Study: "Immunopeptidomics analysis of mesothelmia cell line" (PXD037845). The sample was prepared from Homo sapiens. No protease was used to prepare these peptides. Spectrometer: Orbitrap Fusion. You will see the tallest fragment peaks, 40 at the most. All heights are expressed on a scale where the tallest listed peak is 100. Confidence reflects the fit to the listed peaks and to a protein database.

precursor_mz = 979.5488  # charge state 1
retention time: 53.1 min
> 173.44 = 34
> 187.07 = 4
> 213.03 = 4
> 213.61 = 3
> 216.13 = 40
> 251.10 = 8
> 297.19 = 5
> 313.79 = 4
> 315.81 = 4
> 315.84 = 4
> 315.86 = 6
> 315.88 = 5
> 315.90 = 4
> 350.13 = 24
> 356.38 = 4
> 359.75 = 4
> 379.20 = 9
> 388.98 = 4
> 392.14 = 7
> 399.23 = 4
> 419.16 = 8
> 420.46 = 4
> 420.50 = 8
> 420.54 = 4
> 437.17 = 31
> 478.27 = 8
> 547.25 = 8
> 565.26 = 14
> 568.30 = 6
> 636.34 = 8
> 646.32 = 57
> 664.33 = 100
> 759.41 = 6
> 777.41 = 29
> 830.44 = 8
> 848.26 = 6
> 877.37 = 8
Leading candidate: GEYSKVLAI 99%
Elemental formula: C45H74N10O14 | Error: +3.0 ppm | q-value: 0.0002 | Protein match: Large ribosomal subunit protein uL14m (MRPL14, Q6P1L8) | Residues: 132-140 | Precursor neutral mass: 978.542 Da
What each peak is: b2 (187.07), SK internal (216.13), YS internal (251.10), b3 (350.13), YSK internal (379.20), b4-H2O (419.16), b4 (437.17), YSKV internal (478.27), b5-H2O (547.25), b5 (565.26), a6 (636.34), b6-H2O (646.32), b6 (664.33), b7-H2O (759.41), b7 (777.41), b8-H2O (830.44)